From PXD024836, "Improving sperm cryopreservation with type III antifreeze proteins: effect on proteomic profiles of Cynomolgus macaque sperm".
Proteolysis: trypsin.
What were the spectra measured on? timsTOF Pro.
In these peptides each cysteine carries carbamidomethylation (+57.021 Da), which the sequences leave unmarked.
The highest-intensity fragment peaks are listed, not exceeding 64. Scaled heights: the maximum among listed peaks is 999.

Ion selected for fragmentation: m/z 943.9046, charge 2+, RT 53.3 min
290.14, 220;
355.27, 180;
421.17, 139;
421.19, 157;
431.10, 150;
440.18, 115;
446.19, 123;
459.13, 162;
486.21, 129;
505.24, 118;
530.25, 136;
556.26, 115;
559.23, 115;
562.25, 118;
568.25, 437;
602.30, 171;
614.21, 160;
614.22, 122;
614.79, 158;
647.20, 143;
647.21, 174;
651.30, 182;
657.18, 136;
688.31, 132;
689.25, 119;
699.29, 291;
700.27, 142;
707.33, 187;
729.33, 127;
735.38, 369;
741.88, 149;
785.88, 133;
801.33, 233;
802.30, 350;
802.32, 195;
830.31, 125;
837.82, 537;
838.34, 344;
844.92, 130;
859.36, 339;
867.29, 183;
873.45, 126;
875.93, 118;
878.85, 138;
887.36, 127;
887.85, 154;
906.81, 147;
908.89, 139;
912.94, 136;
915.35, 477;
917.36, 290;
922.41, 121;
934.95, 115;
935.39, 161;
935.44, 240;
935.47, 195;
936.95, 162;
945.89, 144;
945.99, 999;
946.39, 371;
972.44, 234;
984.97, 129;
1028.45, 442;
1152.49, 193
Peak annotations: 290.14 = y2, 421.19 = y3, 568.25 = y4, 699.29 = y5, 802.30 = y13++, 837.82 = y14++, 859.36 = b8, 878.85 = y15-NH3++, 887.36 = y15++, 915.35 = y7, 935.39 = precursor-NH3++, 972.44 = b9, 1028.45 = y8
Match: LVACDGNEIDTMFMDR
How sure: 99%
Other contenders: none found
Modifications: only the fixed ones; Calculated mass: 1885.8009 Da; Error: -3.3 ppm; Matched intensity: 30%; Order not fixed by the main ion series: C4-E8, D10-T11, D15-R16